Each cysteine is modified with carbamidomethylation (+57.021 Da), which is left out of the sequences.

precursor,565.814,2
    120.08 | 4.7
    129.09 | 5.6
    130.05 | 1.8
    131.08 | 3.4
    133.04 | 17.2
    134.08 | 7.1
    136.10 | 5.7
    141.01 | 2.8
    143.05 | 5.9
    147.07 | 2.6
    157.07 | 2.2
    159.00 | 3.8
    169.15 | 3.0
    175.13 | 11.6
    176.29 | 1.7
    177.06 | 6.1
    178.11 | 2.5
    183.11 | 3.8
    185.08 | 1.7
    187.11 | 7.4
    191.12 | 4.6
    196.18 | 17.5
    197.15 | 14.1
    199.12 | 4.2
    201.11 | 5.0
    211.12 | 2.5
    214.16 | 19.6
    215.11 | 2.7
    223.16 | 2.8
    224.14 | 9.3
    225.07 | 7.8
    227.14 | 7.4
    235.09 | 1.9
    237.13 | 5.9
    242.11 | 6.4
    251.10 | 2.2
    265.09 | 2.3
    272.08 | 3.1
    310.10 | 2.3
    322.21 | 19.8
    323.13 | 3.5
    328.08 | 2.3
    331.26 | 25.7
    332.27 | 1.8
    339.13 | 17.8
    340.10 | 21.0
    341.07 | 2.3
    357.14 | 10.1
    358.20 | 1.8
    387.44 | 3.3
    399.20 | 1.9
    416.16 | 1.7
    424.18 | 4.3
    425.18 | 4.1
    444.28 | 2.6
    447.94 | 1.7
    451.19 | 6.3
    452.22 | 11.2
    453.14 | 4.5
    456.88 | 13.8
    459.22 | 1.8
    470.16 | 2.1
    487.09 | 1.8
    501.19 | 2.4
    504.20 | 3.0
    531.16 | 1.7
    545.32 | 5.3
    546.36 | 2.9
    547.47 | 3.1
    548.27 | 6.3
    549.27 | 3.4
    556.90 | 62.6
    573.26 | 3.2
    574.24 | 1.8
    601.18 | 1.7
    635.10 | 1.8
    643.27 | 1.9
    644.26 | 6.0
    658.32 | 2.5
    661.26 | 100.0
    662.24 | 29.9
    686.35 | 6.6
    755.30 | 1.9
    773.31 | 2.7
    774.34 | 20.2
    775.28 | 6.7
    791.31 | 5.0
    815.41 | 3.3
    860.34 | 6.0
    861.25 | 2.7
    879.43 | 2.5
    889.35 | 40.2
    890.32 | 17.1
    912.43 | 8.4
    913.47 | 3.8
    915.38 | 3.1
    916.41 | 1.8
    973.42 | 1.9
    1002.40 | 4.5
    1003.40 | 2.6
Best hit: QLDLPLEFR
Posterior probability: 99%
PTMs: none; Elemental formula: C52H83N13O15; Share of listed intensity explained: 56%; From protein: Kinesin-like protein (neb, Q7JMZ1); Residues: 882-890; Protein's organism: Drosophila melanogaster; Order not shown by the fragments: Q1-L2, P5-L6
Fragment matches:
* 175.13 = y1
* 322.21 = y2
* 451.19 = y3
* 661.26 = y5
* 331.26 = y5++
* 774.34 = y6
* 889.35 = y7
* 242.11 = b2
* 357.14 = b3
* 470.16 = b4
* 157.07 = y1-H2O
* 644.26 = y5-NH3
* 224.14 = b2-H2O
* 339.13 = b3-H2O
* 340.10 = b3-NH3
* 452.22 = b4-H2O
* 791.31 = b7-H2O
* 214.16 = a2
* 556.90 = precursor-H2O++
* 120.08 = immonium F
* 358.20 = b3 13C
* 775.28 = y6 13C
* 890.32 = y7 13C

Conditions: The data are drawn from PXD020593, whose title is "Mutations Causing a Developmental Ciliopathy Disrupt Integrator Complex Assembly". The study's record names Drosophila melanogaster and Homo sapiens. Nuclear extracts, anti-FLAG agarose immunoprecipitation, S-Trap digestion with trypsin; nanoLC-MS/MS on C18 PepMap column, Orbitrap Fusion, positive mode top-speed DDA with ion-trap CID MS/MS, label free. Digestion enzyme: trypsin. The experiment used Orbitrap Fusion as its mass spectrometer. MS2 resolution: low (0.5 m/z tolerance).